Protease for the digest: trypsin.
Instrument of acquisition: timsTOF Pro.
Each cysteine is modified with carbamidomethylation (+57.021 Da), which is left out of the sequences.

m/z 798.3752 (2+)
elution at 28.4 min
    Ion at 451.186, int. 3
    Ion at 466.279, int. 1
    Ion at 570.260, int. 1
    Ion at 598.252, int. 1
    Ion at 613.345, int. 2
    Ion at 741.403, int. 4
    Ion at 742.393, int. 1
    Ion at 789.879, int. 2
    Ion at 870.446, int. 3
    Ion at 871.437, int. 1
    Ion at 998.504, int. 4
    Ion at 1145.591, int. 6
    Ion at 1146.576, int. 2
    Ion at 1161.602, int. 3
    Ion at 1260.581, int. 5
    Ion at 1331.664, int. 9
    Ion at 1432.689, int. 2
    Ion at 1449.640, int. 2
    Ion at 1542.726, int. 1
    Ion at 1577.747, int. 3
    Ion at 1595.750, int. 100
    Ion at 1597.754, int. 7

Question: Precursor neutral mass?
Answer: 1594.736 Da = 2 × (m/z − 1.00728).

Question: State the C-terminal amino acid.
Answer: Lysine (K).

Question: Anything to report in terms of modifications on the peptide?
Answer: No modification to report.

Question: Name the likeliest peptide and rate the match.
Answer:
1) YTADFQEQFYRK [0.99]

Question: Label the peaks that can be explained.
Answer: 1595.750 precursor, 1145.591 y8, 1260.581 y9, 741.403 y5, 998.504 y7, 451.186 b4, 870.446 y6, 1432.689 y11, 613.345 y4, 1449.640 b11, 570.260 a5, 466.279 y3, 598.252 b5

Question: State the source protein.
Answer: Kdo domain containing protein (SAMN05444388_105263, A0A1M5P7I4), residues 232 to 243.

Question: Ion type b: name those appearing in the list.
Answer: b4, b5 and b11.